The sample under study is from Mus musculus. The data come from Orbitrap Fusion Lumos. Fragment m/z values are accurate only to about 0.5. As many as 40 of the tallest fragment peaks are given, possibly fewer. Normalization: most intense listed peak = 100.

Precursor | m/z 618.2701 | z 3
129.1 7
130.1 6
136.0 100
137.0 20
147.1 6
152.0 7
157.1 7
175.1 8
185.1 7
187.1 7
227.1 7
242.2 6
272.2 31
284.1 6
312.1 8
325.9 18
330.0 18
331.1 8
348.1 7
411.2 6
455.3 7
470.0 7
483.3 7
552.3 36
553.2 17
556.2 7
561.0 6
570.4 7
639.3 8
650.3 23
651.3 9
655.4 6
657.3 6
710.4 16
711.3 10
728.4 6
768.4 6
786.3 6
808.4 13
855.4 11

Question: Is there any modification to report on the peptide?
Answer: Yes. Modification(s): phosphorylation on S15.

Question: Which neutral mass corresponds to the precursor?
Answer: It comes to 1851.788 Da, via (m/z − 1.00728) × 3.

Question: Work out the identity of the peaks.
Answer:
- y1 +R, 175.1
- y2 +P, 272.2
- y4 +NS[Phospho], 553.2
- y5 +P, 650.3
- y5^2+, 325.9
- y7 +SA, 808.4
- b5, 556.2
- b6 +T, 657.3
- b7 +E, 786.3
- y1-H2O, 157.1
- y4-H3PO4, 455.3
- y5-H3PO4, 552.3
- y7-H3PO4, 710.4
- b6-H2O, 639.3
- b7-H2O, 768.4
- b8-H2O, 855.4
- y5 M+1, 651.3

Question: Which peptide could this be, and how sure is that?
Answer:
#1 IPESETESTASAPNS[Phospho]PR	0.99

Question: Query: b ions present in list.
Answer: b5, b6 and b7.